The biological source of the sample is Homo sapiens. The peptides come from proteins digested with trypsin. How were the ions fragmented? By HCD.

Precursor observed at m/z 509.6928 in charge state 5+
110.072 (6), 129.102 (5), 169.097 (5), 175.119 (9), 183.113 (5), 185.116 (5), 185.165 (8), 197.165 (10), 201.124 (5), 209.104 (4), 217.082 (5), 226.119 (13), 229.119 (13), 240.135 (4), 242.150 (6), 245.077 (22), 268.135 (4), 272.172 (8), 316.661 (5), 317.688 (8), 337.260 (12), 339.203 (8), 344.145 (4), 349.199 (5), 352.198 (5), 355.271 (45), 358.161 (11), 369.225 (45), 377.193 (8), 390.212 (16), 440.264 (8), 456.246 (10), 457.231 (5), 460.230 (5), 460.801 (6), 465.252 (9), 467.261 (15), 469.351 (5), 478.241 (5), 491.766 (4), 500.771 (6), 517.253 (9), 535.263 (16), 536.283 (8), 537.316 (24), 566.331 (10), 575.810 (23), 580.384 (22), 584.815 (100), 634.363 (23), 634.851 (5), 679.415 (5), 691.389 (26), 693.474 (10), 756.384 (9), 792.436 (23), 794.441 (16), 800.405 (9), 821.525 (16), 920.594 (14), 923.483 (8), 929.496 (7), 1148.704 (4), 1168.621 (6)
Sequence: KLIPQLQVLDEVPAAHTGPPAPPR - 0.99
Calculated monoisotopic mass: 2543.4224 Da
Precursor error: +2.1 ppm
Share of listed intensity explained: 86%
Precursor neutral mass: 2543.428 Da
Order taken from the database: K1-I3, P4-Q5, E11-V12, P13-A14
Assignments:
110.072 6 H immonium
129.102 5 ?
169.097 5 int. PA
175.119 9 y1
183.113 5 ?
185.116 5 y3²⁺
185.165 8 ?
197.165 10 ?
201.124 5 int. LD-CO
209.104 4 int. AH
217.082 5 int. DE-CO
226.119 13 int. PQ
229.119 13 int. LD
240.135 4 int. PAA
242.150 6 int. QL
245.077 22 int. DE
268.135 4 ?
272.172 8 y2
316.661 5 ?
317.688 8 y6²⁺
337.260 12 b3-H2O
339.203 8 int. IPQ
344.145 4 int. DEV
349.199 5 ?
352.198 5 y3-NH3
355.271 45 b3
358.161 11 int. LDE
369.225 45 y3
377.193 8 int. PAAH
390.212 16 y12³⁺
440.264 8 y4
456.246 10 y9-H2O²⁺
457.231 5 int. VLDE
460.230 5 ?
460.801 6 b8²⁺
465.252 9 y9²⁺
467.261 15 int. PQLQ
469.351 5 ?
478.241 5 int. PAAHT
491.766 4 y10-H2O²⁺
500.771 6 y10²⁺
517.253 9 ?
535.263 16 int. PAAHTG
536.283 8 ?
537.316 24 y5
566.331 10 int. PQLQV
575.810 23 y12-H2O²⁺
580.384 22 b5
584.815 100 y12²⁺
634.363 23 y6
634.851 5 ?
679.415 5 int. PQLQVL
691.389 26 y7
693.474 10 b6
756.384 9 y15²⁺
792.436 23 y8
794.441 16 ?
800.405 9 ?
821.525 16 b7
920.594 14 b8
923.483 8 ?
929.496 7 y9
1148.704 4 b10
1168.621 6 y12